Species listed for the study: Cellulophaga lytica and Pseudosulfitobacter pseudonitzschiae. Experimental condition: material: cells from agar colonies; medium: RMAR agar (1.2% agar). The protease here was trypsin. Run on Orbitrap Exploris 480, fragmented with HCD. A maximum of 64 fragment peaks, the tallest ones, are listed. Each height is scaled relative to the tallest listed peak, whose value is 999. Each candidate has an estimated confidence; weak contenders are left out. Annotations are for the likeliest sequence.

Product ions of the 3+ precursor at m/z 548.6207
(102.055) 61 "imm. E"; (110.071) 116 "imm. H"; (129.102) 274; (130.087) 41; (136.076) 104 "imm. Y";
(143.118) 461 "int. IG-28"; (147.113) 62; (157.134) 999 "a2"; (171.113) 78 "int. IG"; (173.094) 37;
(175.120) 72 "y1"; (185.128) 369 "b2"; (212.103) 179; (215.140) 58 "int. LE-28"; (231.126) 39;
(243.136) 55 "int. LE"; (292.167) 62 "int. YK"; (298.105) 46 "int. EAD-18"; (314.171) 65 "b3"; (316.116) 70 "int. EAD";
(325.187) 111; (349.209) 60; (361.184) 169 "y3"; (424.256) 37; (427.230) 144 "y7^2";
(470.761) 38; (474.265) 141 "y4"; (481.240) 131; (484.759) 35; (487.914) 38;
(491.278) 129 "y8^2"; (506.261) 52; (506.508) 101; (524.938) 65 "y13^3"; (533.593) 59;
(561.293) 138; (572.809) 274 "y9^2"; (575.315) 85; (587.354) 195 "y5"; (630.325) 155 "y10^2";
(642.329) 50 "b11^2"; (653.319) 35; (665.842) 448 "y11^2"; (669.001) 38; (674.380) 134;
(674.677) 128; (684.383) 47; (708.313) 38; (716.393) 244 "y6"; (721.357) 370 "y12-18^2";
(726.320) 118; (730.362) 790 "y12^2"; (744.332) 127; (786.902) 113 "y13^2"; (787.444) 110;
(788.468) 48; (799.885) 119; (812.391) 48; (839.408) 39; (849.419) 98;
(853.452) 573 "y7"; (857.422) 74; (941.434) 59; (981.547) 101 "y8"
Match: ALEADYKHELIGER
How sure: 99%
Modifications: none
Formula: C72H114N20O24
Monoisotopic mass: 1642.8315 Da
Error: +5.3 ppm
Share of listed intensity explained: 70%
Cleavages seen: 12 of 13
Protein match: Ribosomal protein uS12 methylthiotransferase RimO (rimO, F0R9I8)
Protein's organism: Cellulophaga lytica
Order not shown by the fragments: G12-E13